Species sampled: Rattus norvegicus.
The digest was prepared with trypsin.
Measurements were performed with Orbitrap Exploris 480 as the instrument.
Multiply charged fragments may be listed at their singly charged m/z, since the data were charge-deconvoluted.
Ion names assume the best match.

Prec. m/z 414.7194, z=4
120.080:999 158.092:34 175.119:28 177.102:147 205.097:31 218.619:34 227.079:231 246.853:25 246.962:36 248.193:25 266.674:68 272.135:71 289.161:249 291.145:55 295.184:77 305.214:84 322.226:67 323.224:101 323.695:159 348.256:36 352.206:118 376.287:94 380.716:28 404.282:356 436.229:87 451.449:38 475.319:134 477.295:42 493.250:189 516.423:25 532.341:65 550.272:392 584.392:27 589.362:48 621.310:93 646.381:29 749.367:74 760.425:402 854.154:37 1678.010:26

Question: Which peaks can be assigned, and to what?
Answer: 175.119 = y1 +R | 289.161 = y3 +GG | 436.229 = y4 +F | 218.619 = y4++ | 493.250 = y5 +G | 550.272 = y6 +G | 621.310 = y7 +A | 749.367 = y9 +GA | 404.282 = b1 +[TMTpro]-V | 475.319 = b2 +A | 532.341 = b3 +G | 589.362 = b4 +G | 646.381 = b5 +G | 760.425 = b7 +GG | 158.092 = y1-NH3 | 272.135 = y3-NH3 | 376.287 = a1 | 177.102 = internal GF-CO | 205.097 = internal GF | 120.080 = immonium F | 305.214 = tag ion

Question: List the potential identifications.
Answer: [TMTpro]-VAGGGGGFGAAGGFGGR
Est. probability: 0.99

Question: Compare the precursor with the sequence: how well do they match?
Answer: Theoretical m/z 414.7198; mass error -0.9 ppm.

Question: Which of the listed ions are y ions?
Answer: y1, y3, y4, y5, y6, y7 and y9.

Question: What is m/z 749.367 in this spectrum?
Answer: m/z 749.367 is identified as y9, representing the last 9 residues (GAAGGFGGR), charge 1+.